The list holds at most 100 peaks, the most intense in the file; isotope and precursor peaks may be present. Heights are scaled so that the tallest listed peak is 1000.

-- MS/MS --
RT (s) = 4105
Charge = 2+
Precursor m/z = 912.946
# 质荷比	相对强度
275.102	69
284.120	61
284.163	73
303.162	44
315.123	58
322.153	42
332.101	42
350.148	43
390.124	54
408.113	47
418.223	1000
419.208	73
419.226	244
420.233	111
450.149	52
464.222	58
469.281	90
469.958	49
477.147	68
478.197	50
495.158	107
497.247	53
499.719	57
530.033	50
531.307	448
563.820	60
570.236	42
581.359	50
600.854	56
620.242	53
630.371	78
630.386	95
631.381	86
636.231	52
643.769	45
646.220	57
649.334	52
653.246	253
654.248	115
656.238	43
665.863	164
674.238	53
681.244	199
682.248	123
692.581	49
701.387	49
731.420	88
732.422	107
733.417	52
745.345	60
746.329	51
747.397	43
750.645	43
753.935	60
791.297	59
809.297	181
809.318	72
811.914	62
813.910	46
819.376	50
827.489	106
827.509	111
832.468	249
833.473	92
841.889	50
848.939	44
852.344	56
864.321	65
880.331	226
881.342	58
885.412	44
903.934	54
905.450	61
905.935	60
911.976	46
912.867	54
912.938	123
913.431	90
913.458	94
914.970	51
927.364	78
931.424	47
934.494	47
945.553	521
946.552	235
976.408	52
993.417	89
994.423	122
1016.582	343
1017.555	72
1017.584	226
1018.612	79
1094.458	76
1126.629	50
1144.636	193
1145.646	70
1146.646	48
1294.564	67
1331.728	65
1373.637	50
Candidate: DSEYWQALTTVIPSSK [99%]
Modifications: none | Calculated monoisotopic mass: 1823.8941 Da | Share of listed intensity explained: 63% | Cleavages seen: 11 of 15 | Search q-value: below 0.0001 | Order not shown by the fragments: D1-S2, P13-K16
Annotated peaks:
303.162 → y(3)-18
322.153 → YW-28 internal
332.101 → b(3)
350.148 → YW internal
418.223 → y(4)
419.226 → y(4) M+1
420.233 → y(4) M+2
477.147 → b(4)-18
495.158 → b(4)
531.307 → y(5)
563.820 → y(11)-18^2
630.386 → y(6)
653.246 → a(5)
654.248 → a(5) M+1
665.863 → y(12)^2
681.244 → b(5)
682.248 → b(5) M+1
731.420 → y(7)
747.397 → y(13)^2
791.297 → b(6)-18
809.318 → b(6)
811.914 → y(14)^2
832.468 → y(8)
833.473 → y(8) M+1
852.344 → a(7)
880.331 → b(7)
881.342 → b(7) M+1
903.934 → precursor-18^2
912.938 → precursor^2
945.553 → y(9)
946.552 → y(9) M+1
976.408 → b(8)-17
993.417 → b(8)
1016.582 → y(10)
1017.584 → y(10) M+1
1094.458 → b(9)
1126.629 → y(11)-18
1144.636 → y(11)
1145.646 → y(11) M+1
1146.646 → y(11) M+2
1294.564 → b(11)

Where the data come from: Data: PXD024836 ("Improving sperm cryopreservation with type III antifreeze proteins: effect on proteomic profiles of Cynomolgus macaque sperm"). The sample: organism: Macaca fascicularis; material: sperm. The digest was prepared with trypsin. The instrument used was timsTOF Pro.